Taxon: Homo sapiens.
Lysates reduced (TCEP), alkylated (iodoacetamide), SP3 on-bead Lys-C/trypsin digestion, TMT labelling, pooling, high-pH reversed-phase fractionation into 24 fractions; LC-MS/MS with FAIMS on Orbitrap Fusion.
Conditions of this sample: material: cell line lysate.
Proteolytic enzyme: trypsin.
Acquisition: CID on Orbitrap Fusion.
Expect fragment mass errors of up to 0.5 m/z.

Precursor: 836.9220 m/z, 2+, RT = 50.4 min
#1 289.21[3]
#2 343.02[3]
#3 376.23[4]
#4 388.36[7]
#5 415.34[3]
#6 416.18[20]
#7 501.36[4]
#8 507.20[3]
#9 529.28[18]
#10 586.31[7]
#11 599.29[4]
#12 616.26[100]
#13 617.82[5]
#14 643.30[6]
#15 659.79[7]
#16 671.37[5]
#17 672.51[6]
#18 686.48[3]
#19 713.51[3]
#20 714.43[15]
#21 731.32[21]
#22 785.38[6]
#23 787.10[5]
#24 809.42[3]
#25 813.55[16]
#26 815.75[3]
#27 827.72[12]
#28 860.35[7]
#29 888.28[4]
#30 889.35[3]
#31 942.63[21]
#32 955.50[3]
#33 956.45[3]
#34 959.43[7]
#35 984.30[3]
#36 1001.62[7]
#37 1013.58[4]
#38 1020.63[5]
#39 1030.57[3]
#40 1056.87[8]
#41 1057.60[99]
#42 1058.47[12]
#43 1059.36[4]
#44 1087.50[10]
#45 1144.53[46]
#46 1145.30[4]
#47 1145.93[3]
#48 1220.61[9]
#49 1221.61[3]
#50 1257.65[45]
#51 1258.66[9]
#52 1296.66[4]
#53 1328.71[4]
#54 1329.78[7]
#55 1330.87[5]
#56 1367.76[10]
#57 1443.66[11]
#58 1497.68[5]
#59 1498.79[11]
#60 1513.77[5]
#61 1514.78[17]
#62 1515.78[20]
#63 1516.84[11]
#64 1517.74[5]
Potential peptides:
- [TMT6plex]-WLGGAVEDYFMR [99%]
Elemental formula: C75[13C]4H114N17[15N]O20S
Calculated mass: 1671.8282 Da
Precursor mass error: +0.7 ppm
Explained intensity: 73%
Cleavages seen: 11 of 11
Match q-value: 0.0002
Protein match: Pre-rRNA-processing protein TSR2 homolog (TSR2, Q969E8)
Residues: 45-56
Species: Homo sapiens
Stretches of unproven order: none
Labelled peaks:
  616.26 y4
  731.32 y5
  860.35 y6
  959.43 y7
  1030.57 y8
  1087.50 y9
  1144.53 y10
  1257.65 y11
  416.18 b1
  529.28 b2
  586.31 b3
  643.30 b4
  714.43 b5
  813.55 b6
  942.63 b7
  1057.60 b8
  1220.61 b9
  1367.76 b10
  1498.79 b11
  289.21 y2-NH3
  599.29 y4-NH3
  388.36 a1
  501.36 a2
  686.48 a5
  827.72 prec-H2O++
  1058.47 b8 isotope
  1221.61 b9 isotope
  1258.66 y11 isotope